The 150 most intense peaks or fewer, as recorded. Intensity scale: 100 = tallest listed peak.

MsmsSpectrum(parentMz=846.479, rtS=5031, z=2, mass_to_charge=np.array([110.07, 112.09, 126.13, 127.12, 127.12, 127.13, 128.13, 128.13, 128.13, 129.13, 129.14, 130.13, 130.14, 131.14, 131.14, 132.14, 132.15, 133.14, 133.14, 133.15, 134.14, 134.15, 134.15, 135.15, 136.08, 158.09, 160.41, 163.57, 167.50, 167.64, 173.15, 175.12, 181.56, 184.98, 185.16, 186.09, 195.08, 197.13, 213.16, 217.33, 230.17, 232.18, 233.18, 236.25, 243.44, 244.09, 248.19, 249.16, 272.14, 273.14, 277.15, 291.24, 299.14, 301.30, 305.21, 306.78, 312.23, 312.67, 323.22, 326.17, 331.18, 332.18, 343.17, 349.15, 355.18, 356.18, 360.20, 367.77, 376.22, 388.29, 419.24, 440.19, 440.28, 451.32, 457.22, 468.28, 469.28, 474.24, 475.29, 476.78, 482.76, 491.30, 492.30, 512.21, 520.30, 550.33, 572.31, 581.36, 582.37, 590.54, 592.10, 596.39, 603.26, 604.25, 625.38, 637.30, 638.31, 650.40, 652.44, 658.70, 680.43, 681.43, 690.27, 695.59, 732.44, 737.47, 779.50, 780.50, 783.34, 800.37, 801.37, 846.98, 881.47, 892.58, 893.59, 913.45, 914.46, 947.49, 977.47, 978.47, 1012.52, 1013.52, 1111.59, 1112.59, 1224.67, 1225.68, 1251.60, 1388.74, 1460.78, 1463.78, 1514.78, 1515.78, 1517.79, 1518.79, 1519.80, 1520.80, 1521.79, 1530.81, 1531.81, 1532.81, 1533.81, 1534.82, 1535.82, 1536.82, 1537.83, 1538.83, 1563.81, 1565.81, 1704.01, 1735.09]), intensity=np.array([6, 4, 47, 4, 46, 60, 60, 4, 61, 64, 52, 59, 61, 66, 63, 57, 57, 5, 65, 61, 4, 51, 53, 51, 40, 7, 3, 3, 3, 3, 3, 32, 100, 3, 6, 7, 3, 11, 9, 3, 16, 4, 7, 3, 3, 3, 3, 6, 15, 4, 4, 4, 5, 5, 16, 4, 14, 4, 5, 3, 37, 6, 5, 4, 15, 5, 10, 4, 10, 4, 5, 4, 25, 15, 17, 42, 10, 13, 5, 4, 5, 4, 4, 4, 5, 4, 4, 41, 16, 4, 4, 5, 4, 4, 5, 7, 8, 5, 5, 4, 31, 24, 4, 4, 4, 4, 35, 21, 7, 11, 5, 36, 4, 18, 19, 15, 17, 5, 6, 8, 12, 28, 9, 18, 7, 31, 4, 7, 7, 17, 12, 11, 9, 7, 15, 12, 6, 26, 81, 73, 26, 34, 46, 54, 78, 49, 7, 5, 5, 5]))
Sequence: [+304.2071]-YLVVLYYNANR (99%)
Calculated monoisotopic mass: 1690.9367 Da
Source protein: Splicing factor 3B subunit 6 (SF3B6, Q9Y3B4)
Protein's organism: Homo sapiens
Peak labels: 175.12 = y(1), 360.20 = y(3), 474.24 = y(4), 637.30 = y(5), 800.37 = y(6), 913.45 = y(7), 1012.52 = y(8), 1111.59 = y(9), 1224.67 = y(10), 468.28 = b(1), 581.36 = b(2), 680.43 = b(3), 779.50 = b(4), 892.58 = b(5), 158.09 = y(1)-NH3, 272.14 = y(2)-NH3, 343.17 = y(3)-NH3, 457.22 = y(4)-NH3, 783.34 = y(6)-NH3, 440.28 = a(1), 652.44 = a(3), 312.23 = LVV internal, 349.15 = YNA internal, 376.22 = VLY internal, 475.29 = VVLY internal, 512.21 = YYNA internal, 112.09 = Imm-R-NH3, 136.08 = Imm-Y, 305.21 = whole tag, 126.13 = tag reporter, 127.12 = tag reporter, 127.12 = tag reporter, 127.13 = tag reporter, 128.13 = tag reporter, 128.13 = tag reporter, 128.13 = tag reporter, 129.13 = tag reporter, 129.14 = tag reporter, 130.13 = tag reporter, 130.14 = tag reporter, 131.14 = tag reporter, 131.14 = tag reporter, 132.14 = tag reporter, 132.15 = tag reporter, 133.14 = tag reporter, 133.14 = tag reporter, 133.15 = tag reporter, 134.14 = tag reporter, 134.15 = tag reporter, 134.15 = tag reporter, 135.15 = tag reporter, 273.14 = y(2)-NH3 M+1, 469.28 = b(1) M+1, 582.37 = b(2) M+1, 681.43 = b(3) M+1, 780.50 = b(4) M+1, 801.37 = y(6) M+1, 893.59 = b(5) M+1

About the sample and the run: The sample was prepared from Homo sapiens. Conditions of this sample: strain: HEK293T; material: cell lysate; extract: DBIA-labelled cysteine peptides, streptavidin enrichment. Digested with trypsin. The spectra come from Orbitrap Eclipse, and fragmentation was by HCD.